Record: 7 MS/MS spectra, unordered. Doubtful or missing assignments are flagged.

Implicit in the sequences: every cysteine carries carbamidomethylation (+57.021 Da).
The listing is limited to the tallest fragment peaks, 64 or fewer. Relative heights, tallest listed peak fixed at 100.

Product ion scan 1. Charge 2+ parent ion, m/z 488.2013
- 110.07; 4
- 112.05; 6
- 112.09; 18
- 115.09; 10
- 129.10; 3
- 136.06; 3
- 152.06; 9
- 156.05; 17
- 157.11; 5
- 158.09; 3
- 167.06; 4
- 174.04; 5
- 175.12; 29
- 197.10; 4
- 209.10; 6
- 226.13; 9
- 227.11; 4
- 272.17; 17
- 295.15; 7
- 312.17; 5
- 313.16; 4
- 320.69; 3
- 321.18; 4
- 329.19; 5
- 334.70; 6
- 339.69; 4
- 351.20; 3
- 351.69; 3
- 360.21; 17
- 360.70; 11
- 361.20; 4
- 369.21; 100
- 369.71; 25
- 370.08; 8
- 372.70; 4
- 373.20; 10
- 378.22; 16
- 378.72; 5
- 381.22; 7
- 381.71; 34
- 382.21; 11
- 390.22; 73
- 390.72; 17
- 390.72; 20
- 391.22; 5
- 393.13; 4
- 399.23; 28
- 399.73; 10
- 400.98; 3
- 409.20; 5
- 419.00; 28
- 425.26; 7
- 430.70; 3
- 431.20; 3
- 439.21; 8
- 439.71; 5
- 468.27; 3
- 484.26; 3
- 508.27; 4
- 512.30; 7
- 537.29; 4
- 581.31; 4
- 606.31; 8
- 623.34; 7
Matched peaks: -
Interpretation: no confident match

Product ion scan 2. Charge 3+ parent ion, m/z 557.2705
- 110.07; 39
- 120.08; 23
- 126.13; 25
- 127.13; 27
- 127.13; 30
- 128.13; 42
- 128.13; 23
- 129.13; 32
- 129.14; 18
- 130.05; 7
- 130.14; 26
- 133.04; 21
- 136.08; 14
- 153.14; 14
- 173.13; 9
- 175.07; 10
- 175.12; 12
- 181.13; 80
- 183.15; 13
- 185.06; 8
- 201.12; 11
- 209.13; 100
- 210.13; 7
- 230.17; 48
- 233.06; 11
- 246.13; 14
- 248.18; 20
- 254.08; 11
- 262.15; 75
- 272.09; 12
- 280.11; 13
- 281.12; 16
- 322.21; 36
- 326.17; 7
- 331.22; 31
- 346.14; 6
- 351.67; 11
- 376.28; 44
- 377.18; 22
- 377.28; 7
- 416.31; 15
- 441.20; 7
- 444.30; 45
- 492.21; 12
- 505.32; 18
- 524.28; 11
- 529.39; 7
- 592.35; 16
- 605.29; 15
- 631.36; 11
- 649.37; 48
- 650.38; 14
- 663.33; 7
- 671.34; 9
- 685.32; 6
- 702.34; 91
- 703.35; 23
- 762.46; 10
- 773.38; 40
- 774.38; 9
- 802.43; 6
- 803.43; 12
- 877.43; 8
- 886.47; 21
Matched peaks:
mz,ion
262.15,y2
685.32,y5
230.17,b2
773.38,b6
886.47,b7
326.17,b3-NH3
441.20,b4-NH3
762.46,b12^2 or y12-H2O^2
774.38,b6+i
Interpretation: KTLDWEIVELT[Phospho]N[Deamidated]K
Match probability: 0.60
Not ruled out: nothing close

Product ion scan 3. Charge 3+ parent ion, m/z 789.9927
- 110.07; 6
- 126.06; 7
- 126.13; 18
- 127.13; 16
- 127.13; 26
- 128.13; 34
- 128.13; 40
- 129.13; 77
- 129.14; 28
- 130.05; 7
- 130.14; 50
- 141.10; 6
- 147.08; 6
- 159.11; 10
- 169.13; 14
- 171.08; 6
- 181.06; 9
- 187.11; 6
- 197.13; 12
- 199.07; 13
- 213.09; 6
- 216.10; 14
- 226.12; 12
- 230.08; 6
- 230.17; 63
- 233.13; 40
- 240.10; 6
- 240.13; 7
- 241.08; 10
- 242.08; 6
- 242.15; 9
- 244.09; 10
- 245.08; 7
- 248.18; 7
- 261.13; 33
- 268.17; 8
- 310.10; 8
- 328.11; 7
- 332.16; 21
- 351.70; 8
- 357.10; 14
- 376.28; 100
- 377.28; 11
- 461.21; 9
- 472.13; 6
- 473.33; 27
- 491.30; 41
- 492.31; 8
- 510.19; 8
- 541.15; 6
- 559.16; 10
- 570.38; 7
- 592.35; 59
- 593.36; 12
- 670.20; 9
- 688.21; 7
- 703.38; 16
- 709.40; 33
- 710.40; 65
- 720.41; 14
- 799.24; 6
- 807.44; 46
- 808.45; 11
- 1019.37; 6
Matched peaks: -
Interpretation: unidentified

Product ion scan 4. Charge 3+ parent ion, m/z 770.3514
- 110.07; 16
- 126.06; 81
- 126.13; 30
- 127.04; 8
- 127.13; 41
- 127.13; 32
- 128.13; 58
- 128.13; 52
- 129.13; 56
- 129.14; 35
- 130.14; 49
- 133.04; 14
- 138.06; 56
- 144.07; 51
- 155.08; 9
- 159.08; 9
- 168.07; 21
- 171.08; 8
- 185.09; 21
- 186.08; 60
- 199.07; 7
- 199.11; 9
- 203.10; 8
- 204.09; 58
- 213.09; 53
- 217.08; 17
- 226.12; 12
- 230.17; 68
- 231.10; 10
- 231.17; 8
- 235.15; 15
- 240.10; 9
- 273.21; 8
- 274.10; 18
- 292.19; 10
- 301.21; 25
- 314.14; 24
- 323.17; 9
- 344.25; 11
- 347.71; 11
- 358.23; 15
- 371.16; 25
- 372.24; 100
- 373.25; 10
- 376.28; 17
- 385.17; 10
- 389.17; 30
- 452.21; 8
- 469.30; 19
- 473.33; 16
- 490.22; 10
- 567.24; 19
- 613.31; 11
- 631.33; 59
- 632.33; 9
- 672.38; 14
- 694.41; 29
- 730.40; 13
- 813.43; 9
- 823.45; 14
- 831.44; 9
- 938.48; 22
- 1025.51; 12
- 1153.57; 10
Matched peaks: -
Interpretation: unknown

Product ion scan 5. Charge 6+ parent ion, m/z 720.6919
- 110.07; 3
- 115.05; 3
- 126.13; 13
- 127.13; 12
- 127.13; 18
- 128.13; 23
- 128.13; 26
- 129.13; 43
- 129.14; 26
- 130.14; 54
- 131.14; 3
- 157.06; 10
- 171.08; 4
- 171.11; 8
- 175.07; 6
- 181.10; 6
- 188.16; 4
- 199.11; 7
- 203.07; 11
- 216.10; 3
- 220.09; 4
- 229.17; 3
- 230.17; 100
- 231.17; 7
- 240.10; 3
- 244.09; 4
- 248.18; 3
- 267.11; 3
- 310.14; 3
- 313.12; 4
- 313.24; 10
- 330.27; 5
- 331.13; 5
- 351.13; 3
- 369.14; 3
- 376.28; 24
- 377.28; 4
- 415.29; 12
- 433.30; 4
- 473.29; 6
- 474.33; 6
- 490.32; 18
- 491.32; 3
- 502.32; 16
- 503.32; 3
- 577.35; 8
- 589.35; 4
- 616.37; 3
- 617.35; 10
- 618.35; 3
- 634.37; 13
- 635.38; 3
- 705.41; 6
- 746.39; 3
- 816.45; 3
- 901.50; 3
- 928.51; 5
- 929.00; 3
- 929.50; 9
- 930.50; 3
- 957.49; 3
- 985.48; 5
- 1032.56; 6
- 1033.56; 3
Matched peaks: -
Interpretation: unassigned

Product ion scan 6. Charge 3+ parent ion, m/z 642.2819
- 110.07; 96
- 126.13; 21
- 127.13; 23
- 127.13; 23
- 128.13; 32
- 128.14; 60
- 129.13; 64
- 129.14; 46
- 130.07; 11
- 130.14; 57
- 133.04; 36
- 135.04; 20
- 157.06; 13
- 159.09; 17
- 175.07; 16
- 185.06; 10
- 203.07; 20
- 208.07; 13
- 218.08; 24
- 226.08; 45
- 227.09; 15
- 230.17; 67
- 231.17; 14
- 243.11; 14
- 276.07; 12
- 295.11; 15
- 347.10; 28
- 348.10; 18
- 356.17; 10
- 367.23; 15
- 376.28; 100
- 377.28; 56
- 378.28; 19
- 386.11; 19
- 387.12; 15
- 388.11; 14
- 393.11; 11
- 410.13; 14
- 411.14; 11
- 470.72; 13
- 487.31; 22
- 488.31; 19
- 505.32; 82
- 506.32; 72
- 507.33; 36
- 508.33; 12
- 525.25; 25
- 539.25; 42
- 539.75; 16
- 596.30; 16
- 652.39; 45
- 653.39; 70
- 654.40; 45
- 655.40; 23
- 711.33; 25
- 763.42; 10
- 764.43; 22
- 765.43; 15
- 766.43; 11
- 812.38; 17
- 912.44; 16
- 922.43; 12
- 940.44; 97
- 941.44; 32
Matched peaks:
mz,ion
175.07,y1
276.07,y2
505.32,y4
652.39,y5
376.28,y6^2
596.30,y10^2
539.25,b8^2
157.06,y1-H2O
487.31,y4-H2O
764.43,b6-H3PO4
Interpretation: S[Phospho]KCPT[Phospho]KSKPVFNDTR
Match probability: 0.55
Not ruled out: S[Phospho]KCPTKS[Phospho]KPVFNDTR [0.10]; SKCPT[Phospho]KS[Phospho]KPVFNDTR [0.10]

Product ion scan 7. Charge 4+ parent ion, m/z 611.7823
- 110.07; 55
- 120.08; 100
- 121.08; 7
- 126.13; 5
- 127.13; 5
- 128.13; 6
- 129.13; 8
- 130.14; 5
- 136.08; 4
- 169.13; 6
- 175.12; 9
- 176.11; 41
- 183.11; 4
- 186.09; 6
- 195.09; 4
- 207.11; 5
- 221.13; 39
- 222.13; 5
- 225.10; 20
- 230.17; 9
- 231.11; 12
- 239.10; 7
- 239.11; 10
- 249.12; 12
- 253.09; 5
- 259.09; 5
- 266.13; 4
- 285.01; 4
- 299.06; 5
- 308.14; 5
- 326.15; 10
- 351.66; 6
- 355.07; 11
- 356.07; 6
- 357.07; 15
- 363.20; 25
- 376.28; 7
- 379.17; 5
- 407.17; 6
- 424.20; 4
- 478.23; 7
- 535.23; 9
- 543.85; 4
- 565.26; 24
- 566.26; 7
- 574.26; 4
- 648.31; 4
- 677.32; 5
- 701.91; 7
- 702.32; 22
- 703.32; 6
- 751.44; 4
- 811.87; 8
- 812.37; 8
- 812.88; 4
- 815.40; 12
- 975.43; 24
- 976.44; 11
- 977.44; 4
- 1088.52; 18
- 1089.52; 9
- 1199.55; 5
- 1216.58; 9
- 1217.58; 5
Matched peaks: -
Interpretation: no confident match

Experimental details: Organism: Mus musculus. Islet proteins digested, TMT labeled, sequential TiO2 enrichment of phosphopeptides and formerly sialylated N-linked glycopeptides; LC-MS/MS on Orbitrap Fusion Lumos and Q Exactive HF. MS2 resolution: low (0.5 m/z tolerance).